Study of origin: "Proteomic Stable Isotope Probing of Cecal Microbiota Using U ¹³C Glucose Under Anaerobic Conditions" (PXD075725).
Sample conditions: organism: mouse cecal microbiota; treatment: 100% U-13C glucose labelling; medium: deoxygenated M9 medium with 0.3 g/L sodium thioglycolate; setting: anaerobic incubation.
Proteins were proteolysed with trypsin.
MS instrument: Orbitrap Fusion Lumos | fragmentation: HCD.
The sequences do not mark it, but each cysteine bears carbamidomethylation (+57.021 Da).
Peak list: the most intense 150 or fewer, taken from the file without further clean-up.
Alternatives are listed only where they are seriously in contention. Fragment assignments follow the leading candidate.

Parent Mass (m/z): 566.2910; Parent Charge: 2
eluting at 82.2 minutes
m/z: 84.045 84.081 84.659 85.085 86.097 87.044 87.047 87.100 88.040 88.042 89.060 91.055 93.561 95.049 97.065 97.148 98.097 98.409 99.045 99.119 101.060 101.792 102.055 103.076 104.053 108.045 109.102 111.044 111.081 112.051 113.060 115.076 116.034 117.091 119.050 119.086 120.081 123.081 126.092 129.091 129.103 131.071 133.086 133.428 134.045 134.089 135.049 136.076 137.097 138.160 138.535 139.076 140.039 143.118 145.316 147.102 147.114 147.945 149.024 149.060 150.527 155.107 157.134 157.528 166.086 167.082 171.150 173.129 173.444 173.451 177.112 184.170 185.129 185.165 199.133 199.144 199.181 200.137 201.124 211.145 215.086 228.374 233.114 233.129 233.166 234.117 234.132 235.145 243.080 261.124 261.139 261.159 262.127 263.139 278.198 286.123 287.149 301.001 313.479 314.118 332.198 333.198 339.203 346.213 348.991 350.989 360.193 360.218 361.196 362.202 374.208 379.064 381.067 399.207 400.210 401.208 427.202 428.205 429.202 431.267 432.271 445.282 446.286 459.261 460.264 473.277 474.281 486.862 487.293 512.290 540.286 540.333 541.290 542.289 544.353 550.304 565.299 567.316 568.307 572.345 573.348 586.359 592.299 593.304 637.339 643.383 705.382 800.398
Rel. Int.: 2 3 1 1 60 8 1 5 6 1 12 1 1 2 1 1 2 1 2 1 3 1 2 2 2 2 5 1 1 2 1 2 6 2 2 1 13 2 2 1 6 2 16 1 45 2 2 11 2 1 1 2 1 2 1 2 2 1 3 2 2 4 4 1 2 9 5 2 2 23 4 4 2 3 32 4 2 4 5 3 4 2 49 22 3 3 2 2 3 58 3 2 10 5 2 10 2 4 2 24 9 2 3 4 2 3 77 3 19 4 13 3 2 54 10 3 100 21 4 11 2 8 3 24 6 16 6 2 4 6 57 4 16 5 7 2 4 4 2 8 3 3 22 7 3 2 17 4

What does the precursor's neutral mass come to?
The expression (m/z − 1.00728) × 2 evaluates to 1130.567 Da.

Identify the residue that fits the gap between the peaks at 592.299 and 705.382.
Gap: 113.083 | Match: leucine or isoleucine (L/I) | Residue mass: 113.084

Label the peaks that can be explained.
134.045 y1+, 233.114 y2+, 592.299 y5+, 705.382 y6+, 243.080 b2+, 314.118 b3+, 427.202 b4+, 540.286 b5+, 637.339 b6+, 800.398 b7+, 116.034 y1-H2O+, 84.045 a1+, 215.086 a2+, 286.123 a3+, 399.207 a4+, 512.290 a5+, 157.134 int(AL-CO), 171.150 int(VV-CO), 185.129 int(AL), 199.144 int(VV), 211.145 int(LP), 233.129 int(PY-CO), 235.145 int(YV-CO), 261.124 int(PY), 263.139 int(YV), 360.193 int(PYV), 374.208 int(LPY), 459.261 int(PYVV), 473.277 int(LPYV), 487.293 int(LLPY), 86.097 imm(L/I), 88.040 imm(D), 104.053 imm(M), 136.076 imm(Y), 87.100 imm(L/I) 13C, 135.049 y1+ 13C, 234.117 y2+ 13C, 234.132 int(PY-CO) 13C, 262.127 int(PY) 13C, 361.196 int(PYV) 13C, 362.202 int(PYV) 13C2, 400.210 a4+ 13C, 428.205 b4+ 13C, 460.264 int(PYVV) 13C, 474.281 int(LPYV) 13C, 541.290 b5+ 13C, 542.289 b5+ 13C2, 593.304 y5+ 13C

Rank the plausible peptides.
[-17.0265]-QMALLPYVVD
Reliability: confident

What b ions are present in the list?
b2, b3, b4, b5, b6 and b7.